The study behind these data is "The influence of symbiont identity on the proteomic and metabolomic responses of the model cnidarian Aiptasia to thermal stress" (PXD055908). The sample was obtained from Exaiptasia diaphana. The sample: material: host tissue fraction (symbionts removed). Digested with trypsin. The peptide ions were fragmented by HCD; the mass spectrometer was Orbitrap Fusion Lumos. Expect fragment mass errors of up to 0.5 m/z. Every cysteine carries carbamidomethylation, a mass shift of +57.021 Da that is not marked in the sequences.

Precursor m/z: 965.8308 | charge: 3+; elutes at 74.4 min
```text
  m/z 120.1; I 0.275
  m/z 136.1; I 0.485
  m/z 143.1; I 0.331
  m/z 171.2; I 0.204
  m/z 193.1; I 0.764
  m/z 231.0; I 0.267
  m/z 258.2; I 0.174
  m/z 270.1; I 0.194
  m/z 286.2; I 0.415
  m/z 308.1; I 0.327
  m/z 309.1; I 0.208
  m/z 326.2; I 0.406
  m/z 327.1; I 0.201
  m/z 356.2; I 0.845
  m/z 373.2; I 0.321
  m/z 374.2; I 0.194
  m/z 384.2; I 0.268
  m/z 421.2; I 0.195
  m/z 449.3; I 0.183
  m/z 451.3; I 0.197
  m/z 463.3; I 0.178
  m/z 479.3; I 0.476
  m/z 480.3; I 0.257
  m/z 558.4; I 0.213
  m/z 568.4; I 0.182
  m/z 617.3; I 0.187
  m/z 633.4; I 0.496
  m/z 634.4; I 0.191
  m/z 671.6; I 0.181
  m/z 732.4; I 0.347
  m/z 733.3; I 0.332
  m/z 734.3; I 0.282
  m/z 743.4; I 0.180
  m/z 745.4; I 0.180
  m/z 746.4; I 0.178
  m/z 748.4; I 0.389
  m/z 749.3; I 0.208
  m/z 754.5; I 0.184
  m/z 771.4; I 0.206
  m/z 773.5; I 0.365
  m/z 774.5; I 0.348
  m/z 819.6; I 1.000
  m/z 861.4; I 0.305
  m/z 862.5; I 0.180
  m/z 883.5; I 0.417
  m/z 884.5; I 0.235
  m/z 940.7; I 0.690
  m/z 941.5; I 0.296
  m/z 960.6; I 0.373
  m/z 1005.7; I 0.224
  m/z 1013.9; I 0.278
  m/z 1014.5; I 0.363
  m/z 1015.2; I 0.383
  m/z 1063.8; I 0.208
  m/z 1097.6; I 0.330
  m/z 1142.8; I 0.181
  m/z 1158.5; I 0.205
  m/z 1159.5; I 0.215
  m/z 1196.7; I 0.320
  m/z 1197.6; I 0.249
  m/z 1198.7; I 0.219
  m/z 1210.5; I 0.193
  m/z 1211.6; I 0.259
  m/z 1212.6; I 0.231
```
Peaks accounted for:
  373.2 y3 +PEK
  558.4 y5 +GK
  671.6 y6 +L
  883.5 y8 +PD
  1196.7 y11 +GQQ
  1014.5 y18++
  1063.8 y19++ +V
  1142.8 y21++ +TG
  171.2 b2 +GL
  286.2 b3 +D
  449.3 b4 +Y
  143.1 a2
  421.2 a4
  258.2 a3 or y2-H2O
  136.1 Y immonium
  884.5 y8 isotope
  1197.6 y11 isotope
Leading candidate: GLDYYTGVIYEAILQGQQPDLGKPEK
Confidence: fairly confident
Cleavages seen: 11 of 25; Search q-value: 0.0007; Residues the ladder does not order: G1-L2, T6-G7, I9-Q15, G16-Q18, P19-D20, G22-K23, P24-K26